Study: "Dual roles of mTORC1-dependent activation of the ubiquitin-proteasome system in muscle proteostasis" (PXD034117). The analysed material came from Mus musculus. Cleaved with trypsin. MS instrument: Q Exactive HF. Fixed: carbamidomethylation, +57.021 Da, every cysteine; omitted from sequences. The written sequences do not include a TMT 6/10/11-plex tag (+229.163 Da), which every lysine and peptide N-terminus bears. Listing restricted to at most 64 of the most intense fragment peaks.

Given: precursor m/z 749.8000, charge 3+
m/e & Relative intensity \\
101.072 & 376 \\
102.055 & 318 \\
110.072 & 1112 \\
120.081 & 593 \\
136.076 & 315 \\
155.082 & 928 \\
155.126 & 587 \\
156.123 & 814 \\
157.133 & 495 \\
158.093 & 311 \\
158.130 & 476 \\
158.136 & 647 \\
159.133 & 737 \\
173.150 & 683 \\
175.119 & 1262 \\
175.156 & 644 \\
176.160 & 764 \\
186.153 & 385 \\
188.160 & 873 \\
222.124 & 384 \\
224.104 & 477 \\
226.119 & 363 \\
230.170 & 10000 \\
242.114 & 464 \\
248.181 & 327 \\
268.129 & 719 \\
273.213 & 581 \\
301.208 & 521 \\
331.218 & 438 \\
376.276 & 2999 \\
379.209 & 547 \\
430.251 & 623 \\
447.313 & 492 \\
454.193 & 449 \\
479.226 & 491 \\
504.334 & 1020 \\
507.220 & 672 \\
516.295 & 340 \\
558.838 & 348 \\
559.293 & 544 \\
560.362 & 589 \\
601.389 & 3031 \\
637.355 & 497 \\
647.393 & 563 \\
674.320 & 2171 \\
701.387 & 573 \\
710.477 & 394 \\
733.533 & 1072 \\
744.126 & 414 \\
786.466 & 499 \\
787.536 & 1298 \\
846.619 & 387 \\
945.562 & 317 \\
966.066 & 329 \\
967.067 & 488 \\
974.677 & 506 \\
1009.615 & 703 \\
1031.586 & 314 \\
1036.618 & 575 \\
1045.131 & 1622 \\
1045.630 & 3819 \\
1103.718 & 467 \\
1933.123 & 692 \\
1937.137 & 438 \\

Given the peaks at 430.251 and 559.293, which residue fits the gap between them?
The spacing comes out at 129.042. That corresponds to glutamate (E), residue mass 129.043.

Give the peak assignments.
376.28  y1
733.53  y2
846.62  y3
974.68  y4
1103.72  y5
787.54  y7(2+)
301.21  b1
430.25  b2
559.29  b3
674.32  b4
1031.59  b5
516.30  b5(2+)
637.36  b7(2+)
701.39  b8(2+)
273.21  a1
744.13  parent-NH3(3+)
101.07  imm. Q
102.06  imm. E
230.17  whole tag

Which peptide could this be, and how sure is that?
AEEDKLEQIKK
Confidence in the match: very high, 99%